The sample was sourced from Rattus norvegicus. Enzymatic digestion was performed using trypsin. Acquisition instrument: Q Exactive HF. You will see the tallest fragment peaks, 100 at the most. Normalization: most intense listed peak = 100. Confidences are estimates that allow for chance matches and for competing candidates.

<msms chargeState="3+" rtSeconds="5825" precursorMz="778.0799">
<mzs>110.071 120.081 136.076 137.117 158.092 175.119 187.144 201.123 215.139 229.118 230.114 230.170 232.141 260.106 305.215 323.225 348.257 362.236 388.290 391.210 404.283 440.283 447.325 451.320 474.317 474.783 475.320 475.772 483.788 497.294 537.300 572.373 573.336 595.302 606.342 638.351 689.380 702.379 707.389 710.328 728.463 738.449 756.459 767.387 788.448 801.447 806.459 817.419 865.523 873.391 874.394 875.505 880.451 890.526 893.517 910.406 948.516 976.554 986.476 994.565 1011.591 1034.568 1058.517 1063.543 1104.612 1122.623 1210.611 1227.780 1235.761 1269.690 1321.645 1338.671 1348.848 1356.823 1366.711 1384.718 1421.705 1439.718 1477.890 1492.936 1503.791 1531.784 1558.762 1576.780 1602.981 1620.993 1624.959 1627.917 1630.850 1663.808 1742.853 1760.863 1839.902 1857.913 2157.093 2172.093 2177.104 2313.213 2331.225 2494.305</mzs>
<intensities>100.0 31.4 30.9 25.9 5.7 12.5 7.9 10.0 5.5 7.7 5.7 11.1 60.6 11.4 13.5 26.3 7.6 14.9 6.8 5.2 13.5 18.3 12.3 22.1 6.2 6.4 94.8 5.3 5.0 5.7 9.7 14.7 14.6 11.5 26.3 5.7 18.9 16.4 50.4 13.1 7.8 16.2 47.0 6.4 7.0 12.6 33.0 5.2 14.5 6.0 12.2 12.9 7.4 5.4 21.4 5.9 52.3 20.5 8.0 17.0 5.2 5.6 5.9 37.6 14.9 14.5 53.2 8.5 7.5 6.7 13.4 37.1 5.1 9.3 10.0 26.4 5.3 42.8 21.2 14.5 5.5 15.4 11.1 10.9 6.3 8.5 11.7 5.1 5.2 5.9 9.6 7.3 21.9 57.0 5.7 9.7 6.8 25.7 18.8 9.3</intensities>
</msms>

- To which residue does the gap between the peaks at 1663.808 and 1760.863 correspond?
  Spacing 97.055 -> proline (P), residue mass 97.053.

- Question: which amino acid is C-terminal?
  R = arginine.

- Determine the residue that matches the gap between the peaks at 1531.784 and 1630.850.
  A difference of 99.066 is observed; it matches valine (V), residue mass 99.068.

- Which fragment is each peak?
  H immonium	110.071
F immonium	120.081
y1-NH3	158.092
y1	175.119
internal-VE-CO	201.123
internal-VE	229.118
internal-TQ	230.114
y2	232.141
cleaved tag	305.215
b1	362.236
a2	447.325
b2	475.320
b3	572.373
y5	573.336
y6	702.379
a5	728.463
b5-H2O	738.449
b5	756.459
y7	801.447
a6	865.523
b6-H2O	875.505
b13(2+)	880.451
b6	893.517
y8	948.516
b7-H2O	976.554
b7	994.565
y9	1063.543
b8-H2O	1104.612
b8	1122.623
y10	1210.611
b9	1269.690
y11-NH3	1321.645
y11	1338.671
b10-H2O	1366.711
b10	1384.718
y12-H2O	1421.705
y12	1439.718
a11	1503.791
b11	1531.784
y13-H2O	1558.762
y13	1576.780
b12	1630.850
y14	1663.808
y15	1760.863
y16-H2O	1839.902
y16	1857.913

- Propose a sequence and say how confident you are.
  {"(tmtpro)-GLPPSHTQFDFVELLDGR": 0.99}

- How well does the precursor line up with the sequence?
  The calculated m/z is 778.0801, so the error is -0.2 ppm.

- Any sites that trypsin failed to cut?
  No.

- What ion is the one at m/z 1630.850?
  Ion b12 is the peak at m/z 1630.850: the first 12 residues (GLPPSHTQFDFV), charge 1+.